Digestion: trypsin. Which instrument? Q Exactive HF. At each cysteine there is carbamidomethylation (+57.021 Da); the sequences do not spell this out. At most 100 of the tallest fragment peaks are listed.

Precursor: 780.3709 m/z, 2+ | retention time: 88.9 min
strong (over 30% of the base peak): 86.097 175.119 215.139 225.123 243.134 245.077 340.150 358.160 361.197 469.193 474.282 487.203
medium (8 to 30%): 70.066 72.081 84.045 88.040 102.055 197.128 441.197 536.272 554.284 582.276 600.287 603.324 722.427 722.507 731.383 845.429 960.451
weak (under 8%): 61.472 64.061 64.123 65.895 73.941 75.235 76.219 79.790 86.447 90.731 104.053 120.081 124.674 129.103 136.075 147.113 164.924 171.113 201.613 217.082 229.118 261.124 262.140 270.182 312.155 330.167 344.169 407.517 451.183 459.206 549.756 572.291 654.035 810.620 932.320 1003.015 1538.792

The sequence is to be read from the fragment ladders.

Precursor at m/z 780.3709 and 2+, hence neutral mass 1558.727 Da.

For the y series, read from the C-terminus and start from water plus a proton (19.018):
y1 175.119: +156.101 = R
y2 361.197: +186.078 = W
y3 474.282: +113.085 = L/I
y4 603.324: +129.042 = E
y5 731.383: +128.059 = Q
y6 845.429: +114.046 = N
y7 960.451: +115.022 = D
Interval from the last y ion to the full peptide (MH+): 599.28 = unidentified residues

Reading from the N-terminal end, the b series starts at a proton (1.007):
b2 243.134: +242.127 = a mass that would fit E + L/I, or K + N
b3 358.160: +115.026 = D
b4 487.203: +129.043 = E
b5 600.287: +113.084 = L/I

Sequence with mass gaps: (242.127 Da)DELDNQELWR. L is written for L/I.

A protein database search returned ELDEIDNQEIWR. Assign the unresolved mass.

EL weighs 242.127, for the gap of 242.127.
Total: 1558.726 Da calculated, 1558.727 Da from the precursor.

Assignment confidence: 99%
Fragment matches:
361.197 y2
215.139 a2
245.077 internal DE
175.119 y1
340.150 b3-H2O
487.203 b4
469.193 b4-H2O
86.097 immonium L/I
358.160 b3
243.134 b2
474.282 y3
225.123 b2-H2O
102.055 a1
603.324 y4
582.276 b5-H2O
600.287 b5
88.040 immonium D
731.383 y5
960.451 y7
84.045 immonium E-H2O
845.429 y6
459.206 a4
572.291 a5
217.082 internal DE-CO
229.118 internal LD
330.167 a3
344.169 y2-NH3